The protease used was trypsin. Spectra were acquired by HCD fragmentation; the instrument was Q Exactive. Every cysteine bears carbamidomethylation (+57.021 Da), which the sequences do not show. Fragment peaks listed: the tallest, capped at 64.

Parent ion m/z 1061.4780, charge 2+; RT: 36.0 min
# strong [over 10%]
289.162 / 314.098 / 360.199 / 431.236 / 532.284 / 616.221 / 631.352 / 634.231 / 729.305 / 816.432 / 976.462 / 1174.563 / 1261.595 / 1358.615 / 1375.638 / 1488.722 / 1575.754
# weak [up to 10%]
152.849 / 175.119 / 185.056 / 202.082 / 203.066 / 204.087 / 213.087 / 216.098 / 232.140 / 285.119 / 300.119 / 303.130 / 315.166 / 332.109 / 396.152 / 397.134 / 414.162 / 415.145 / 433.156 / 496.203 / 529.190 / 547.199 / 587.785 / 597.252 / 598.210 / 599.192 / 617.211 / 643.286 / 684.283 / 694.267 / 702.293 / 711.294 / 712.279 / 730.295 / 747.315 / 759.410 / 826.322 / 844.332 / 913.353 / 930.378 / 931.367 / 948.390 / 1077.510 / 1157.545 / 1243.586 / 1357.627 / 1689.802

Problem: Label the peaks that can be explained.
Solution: 175.119: y1 | 232.140: y2 | 289.162: y3 | 360.199: y4 | 431.236: y5 | 532.284: y6 | 631.352: y7 | 759.410: y8 | 816.432: y9 | 976.462: y10 | 1077.510: y11 | 1174.563: y12 | 587.785: y12++ | 1261.595: y13 | 1375.638: y14 | 1488.722: y15 | 1575.754: y16 | 1689.802: y17 | 203.066: b2 | 332.109: b3 | 433.156: b4 | 547.199: b5 | 634.231: b6 | 747.315: b7 | 948.390: b9 | 1157.545: y12-NH3 | 1243.586: y13-H2O | 1357.627: y14-H2O | 1358.615: y14-NH3 | 185.056: b2-H2O | 314.098: b3-H2O | 415.145: b4-H2O | 529.190: b5-H2O | 616.221: b6-H2O | 729.305: b7-H2O | 730.295: b7-NH3 | 844.332: b8-NH3 | 930.378: b9-H2O | 931.367: b9-NH3 | 202.082: internal NS | 216.098: internal TN | 285.119: internal TNS-H2O | 303.130: internal TNS | 315.166: internal NSI | 643.286: internal PTCGQV

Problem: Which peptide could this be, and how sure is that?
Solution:
#1 DSETNSINSPTCGQVTAAGGR, 99%